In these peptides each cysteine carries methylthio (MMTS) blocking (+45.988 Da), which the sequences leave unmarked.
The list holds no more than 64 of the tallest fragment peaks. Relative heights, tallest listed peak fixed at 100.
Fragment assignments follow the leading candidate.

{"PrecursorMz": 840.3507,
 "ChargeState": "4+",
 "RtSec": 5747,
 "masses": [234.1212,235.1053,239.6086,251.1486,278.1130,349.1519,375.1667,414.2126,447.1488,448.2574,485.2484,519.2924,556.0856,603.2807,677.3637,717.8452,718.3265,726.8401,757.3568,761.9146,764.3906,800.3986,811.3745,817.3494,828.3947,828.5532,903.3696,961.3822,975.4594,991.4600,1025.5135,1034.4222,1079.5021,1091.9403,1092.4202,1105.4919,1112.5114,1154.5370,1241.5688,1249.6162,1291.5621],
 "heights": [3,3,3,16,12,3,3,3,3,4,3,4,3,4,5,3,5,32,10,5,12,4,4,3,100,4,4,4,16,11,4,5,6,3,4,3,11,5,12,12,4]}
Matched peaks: 234.1212 [b4-H2O++], 235.1053 [int YA], 251.1486 [b2], 278.1130 [int YN], 349.1519 [int YAN], 414.2126 [b3], 485.2484 [b4], 603.2807 [y5], 757.3568 [b7], 800.3986 [a8], 811.3745 [b8-NH3], 817.3494 [y13++], 828.3947 [b8], 903.3696 [y15++], 975.4594 [y8], 991.4600 [b9], 1034.4222 [y17++], 1091.9403 [y18++], 1105.4919 [b10], 1112.5114 [y9], 1291.5621 [b12]
What it could be:
  LHYANTGAYNADFDGDEM[+15.9949]NMHFPQNENAR 0.60
  LHYANTGAYNADFDGDEMNM[+15.9949]HFPQNENAR 0.35
Species: Saccharomyces cerevisiae

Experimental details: Organism: Saccharomyces cerevisiae. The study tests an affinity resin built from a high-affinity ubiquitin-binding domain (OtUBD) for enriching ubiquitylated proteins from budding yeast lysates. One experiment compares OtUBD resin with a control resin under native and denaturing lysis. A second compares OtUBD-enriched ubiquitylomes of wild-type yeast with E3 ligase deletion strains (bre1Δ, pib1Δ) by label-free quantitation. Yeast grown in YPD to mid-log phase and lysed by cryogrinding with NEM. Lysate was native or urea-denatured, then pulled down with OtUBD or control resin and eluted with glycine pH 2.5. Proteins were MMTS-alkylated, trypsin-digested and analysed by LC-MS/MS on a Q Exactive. Sample details: material: whole cell lysate, affinity pulldown eluate; medium: YPD; time: mid-exponential phase. Enzyme: trypsin. Measurements were performed with Q Exactive as the instrument.